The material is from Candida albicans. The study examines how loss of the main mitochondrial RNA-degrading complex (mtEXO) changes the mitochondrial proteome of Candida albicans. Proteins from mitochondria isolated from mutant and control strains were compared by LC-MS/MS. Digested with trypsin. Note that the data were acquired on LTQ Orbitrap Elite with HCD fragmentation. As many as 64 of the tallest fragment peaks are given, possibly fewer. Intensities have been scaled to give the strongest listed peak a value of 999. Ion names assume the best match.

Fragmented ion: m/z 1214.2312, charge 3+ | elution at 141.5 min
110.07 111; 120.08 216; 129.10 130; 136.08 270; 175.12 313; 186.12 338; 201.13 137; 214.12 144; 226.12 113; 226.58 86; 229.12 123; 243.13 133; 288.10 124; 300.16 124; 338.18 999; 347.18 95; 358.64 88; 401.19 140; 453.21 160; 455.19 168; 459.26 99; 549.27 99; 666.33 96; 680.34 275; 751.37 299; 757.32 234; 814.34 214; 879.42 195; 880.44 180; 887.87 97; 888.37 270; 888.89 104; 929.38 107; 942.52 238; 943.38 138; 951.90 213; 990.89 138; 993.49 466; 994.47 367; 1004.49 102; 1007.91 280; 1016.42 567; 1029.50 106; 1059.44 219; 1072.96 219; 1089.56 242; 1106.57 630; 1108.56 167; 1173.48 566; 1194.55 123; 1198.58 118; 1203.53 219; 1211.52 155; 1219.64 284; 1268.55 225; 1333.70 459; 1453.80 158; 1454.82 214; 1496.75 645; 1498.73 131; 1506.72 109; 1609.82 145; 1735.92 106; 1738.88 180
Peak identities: y2 338.18, y12 1496.75, y9 1106.57, b17^2 1016.42, b10 1173.48, y8 993.49, y11 1333.70, a2 186.12, y1 175.12, y6 751.37, y10 1219.64, b17-NH3^2 1007.91, y5 680.34, Imm-Y 136.08, b13^2 757.32, b18^2 1072.96, b9 1059.44, Imm-F 120.08, b14^2 814.34, b16^2 951.90, y14 1738.88, internal NPQD 455.19, y3 453.21, b20^2 1211.52, b2 214.12, b16-NH3^2 943.38, internal ID-CO 201.13, internal EI 243.13, internal ID 229.12, internal PQ 226.12, Imm-H 110.07, y4-NH3 549.27, b15^2 887.87
Suggested sequence: NVNDNNHHNNPQDNFQEIYNILNQANIDYR [firm, 99%]
Modifications: none | Chemical formula: C154H226N50O54 | Calculated mass: 3639.6475 Da | Mass error: +6.6 ppm | Bond coverage: 18 of 29 | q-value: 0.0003 | Neutral mass: 3639.672 Da | Order not shown by the fragments: N1-V2, N3-N9, P11-D13, N23-Q24, N26-I27